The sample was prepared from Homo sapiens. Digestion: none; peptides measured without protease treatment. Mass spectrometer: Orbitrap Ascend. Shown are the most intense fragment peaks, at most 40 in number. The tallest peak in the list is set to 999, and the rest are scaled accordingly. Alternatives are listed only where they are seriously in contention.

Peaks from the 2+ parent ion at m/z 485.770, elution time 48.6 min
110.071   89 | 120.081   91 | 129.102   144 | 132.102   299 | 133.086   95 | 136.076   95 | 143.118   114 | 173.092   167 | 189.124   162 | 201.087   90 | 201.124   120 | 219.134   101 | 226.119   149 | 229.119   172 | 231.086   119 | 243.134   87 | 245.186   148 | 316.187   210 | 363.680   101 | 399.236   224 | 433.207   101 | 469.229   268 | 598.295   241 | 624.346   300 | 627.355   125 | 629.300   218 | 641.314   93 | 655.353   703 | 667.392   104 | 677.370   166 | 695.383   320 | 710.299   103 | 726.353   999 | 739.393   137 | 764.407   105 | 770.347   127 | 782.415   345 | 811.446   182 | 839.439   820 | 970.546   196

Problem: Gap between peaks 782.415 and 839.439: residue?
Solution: The residue mass of glycine (G) is 57.021, which matches the gap of 57.024.

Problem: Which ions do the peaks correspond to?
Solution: 132.102 (y1) | 189.124 (y2) | 399.236 (b3) | 624.346 (b5) | 695.383 (b6) | 782.415 (b7) | 839.439 (b8) | 677.370 (b6-H2O) | 764.407 (b7-H2O) | 667.392 (a6) | 811.446 (a8)

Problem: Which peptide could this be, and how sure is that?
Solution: RELPQASGL
Match confidence: very strong, 99%

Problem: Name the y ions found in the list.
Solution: y1 and y2.